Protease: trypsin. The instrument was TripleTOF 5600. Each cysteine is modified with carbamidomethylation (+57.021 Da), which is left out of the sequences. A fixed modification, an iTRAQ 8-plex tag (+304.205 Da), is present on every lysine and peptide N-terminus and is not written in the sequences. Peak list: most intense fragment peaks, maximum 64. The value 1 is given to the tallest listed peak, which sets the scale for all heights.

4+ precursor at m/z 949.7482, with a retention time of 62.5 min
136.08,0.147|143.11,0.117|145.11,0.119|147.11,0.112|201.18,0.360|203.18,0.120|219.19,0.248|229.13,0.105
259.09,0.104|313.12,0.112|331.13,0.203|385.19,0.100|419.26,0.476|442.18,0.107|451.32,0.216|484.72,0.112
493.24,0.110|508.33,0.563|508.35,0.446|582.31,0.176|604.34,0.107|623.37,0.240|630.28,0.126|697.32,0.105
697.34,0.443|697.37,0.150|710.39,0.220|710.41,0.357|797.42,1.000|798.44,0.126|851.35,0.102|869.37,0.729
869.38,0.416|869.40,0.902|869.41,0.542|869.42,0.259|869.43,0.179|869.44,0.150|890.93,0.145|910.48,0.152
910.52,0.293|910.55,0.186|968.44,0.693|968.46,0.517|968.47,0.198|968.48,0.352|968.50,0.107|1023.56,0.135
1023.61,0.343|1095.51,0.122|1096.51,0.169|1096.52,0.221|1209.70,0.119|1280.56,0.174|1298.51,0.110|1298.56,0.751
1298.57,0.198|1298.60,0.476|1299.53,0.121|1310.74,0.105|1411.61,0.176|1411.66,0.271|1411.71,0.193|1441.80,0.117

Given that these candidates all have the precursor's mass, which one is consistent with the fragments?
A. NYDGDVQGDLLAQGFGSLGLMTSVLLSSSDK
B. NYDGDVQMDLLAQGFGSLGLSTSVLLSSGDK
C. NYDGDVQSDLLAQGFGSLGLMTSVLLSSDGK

Final answer: C, NYDGDVQSDLLAQGFGSLGLMTSVLLSSDGK.

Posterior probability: 0.99
Explained peaks: 451.32 = y1 | 508.35 = y2 | 623.37 = y3 | 710.41 = y4 | 797.42 = y5 | 910.52 = y6 | 1023.61 = y7 | 1209.70 = y9 | 1310.74 = y10 | 1441.80 = y11 | 419.26 = b1 | 582.31 = b2 | 697.34 = b3 | 869.40 = b5 | 968.46 = b6 | 1096.52 = b7 | 1298.57 = b9 | 1411.66 = b10 | 1280.56 = b9-H2O | 136.08 = Y immonium